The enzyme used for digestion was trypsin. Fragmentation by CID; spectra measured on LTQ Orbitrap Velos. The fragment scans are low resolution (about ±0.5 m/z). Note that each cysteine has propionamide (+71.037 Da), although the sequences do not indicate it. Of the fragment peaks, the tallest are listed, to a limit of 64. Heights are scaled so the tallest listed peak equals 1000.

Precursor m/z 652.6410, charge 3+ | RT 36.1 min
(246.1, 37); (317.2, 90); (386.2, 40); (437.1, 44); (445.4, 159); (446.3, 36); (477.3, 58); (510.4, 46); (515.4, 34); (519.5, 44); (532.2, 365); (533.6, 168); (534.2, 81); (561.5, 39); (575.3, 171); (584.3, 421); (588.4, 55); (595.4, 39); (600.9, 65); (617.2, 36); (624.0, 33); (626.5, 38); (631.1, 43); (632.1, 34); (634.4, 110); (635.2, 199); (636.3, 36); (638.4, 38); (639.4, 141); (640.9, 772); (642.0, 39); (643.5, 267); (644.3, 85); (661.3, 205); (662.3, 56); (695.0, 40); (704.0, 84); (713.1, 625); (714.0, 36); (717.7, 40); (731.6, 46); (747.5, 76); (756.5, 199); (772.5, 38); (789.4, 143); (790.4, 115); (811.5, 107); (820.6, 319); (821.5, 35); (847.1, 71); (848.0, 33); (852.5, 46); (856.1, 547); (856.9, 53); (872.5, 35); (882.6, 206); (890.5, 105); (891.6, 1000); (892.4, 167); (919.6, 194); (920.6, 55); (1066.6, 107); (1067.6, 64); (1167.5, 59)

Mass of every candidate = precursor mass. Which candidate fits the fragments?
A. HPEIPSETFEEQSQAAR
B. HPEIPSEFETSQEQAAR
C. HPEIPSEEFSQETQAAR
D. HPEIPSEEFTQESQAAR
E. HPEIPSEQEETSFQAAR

D, sequence HPEIPSEEFTQESQAAR. Number of matched b and y ions: 18 for A, 17 for B, 16 for C, 20 for D and 13 for E.

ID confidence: 99%
Peak identities: 246.1 y(2), 317.2 y(3), 445.4 y(4), 446.3 y(4) 13C, 477.3 b(4), 515.4 y(5)-NH3, 519.5 y(9)²⁺, 532.2 y(5), 533.6 b(9)²⁺, 639.4 b(11)-H2O²⁺ or y(11)-H2O²⁺, 643.5 b(6)-H2O or y(6)-H2O, 661.3 y(6) or b(6), 704.0 b(12)-H2O²⁺, 713.1 b(12)²⁺, 756.5 b(13)²⁺, 789.4 y(7), 811.5 b(14)-H2O²⁺, 820.6 b(14)²⁺, 856.1 b(15)²⁺, 882.6 b(16)-H2O²⁺, 890.5 y(8), 891.6 b(16)²⁺, 919.6 b(8), 920.6 b(8) 13C, 1066.6 b(9), 1067.6 b(9) 13C, 1167.5 b(10)